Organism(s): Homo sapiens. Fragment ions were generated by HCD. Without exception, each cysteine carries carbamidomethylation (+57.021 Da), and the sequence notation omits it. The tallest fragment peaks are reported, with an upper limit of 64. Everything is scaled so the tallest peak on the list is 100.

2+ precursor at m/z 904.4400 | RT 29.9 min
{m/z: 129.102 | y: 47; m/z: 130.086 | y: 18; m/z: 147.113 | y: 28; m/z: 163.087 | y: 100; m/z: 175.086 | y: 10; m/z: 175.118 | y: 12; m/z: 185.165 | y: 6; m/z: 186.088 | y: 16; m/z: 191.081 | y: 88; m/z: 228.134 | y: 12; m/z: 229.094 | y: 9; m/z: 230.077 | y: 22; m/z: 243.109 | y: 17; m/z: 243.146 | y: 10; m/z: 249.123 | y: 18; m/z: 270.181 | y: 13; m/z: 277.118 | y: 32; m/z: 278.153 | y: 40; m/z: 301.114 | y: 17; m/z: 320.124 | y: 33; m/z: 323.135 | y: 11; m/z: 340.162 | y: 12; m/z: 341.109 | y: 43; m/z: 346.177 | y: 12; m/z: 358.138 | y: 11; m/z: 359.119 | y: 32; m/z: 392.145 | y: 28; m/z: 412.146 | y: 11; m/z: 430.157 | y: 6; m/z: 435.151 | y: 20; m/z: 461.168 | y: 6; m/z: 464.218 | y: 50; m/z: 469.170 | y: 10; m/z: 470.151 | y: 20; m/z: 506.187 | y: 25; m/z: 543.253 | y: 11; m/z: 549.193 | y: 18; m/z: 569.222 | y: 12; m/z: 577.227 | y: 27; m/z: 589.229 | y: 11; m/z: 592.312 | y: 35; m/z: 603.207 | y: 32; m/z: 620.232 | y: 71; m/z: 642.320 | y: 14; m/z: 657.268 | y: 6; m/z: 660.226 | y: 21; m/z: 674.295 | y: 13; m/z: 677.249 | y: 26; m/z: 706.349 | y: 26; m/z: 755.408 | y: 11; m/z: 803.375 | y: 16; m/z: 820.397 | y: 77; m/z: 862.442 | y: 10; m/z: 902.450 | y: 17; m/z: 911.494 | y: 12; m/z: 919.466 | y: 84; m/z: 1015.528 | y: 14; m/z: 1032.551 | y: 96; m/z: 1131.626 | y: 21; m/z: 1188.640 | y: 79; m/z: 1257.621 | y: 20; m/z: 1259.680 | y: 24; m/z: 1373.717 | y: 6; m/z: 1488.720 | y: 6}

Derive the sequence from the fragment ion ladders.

For the precursor at m/z 904.4400 in charge state 2+, the neutral mass is 1806.865 Da.

y-ion series, C-terminus onward, starting at 19.018 (water plus a proton):
y1 147.113: +128.095 = K
y2 278.153: +131.040 = M
y? 464.218: +186.065 = tentatively W, or A + D, or E + G, order unknown
y? 592.312: +128.094 = K
y? 706.349: +114.037 = N
y? 820.397: +114.048 = N
y? 919.466: +99.069 = V
y? 1032.551: +113.085 = L/I
y? 1131.626: +99.075 = V
y? 1188.640: +57.014 = G
y? 1259.680: +71.040 = A
y? 1373.717: +114.037 = N
End of the y ladder to MH+: 434.16 = a gap, not read here

The b series goes from the N-terminus, and its starting value is a proton (1.007):
b1 191.081: +190.074 = F with the terminal +43.01
b2 320.124: +129.043 = E
b3 435.151: +115.027 = D
b4 549.193: +114.042 = N
b5 620.232: +71.039 = A
b6 677.249: +57.017 = G

Sequence with mass gaps: (carb)-FEDNAGVLVNNK[gap 186.065]MK. Each L may be isoleucine.

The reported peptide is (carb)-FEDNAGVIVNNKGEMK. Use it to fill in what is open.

186.065 Da is GE, whose residues add up to 186.064.
Whole peptide: calculated 1806.857 Da, measured 1806.865.

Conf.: 0.99
Annotation: 129.102 [y1-H2O], 130.086 [y1-NH3], 147.113 [y1], 163.087 [a1], 186.088 [internal-NA], 191.081 [b1], 228.134 [internal-AGV], 229.094 [internal-NN], 230.077 [internal-DN], 243.109 [internal-NAG], 243.146 [internal-NK], 270.181 [internal-GVI], 278.153 [y2], 301.114 [internal-DNA], 320.124 [b2], 341.109 [internal-EDN-H2O], 358.138 [internal-DNAG], 359.119 [internal-EDN], 430.157 [internal-EDNA], 435.151 [b3], 464.218 [y4], 549.193 [b4], 592.312 [y5], 603.207 [b5-NH3], 620.232 [b5], 660.226 [b6-NH3], 677.249 [b6], 706.349 [y6], 803.375 [y7-NH3], 820.397 [y7], 919.466 [y8], 1015.528 [y9-NH3], 1032.551 [y9], 1131.626 [y10], 1188.640 [y11], 1259.680 [y12], 1373.717 [y13]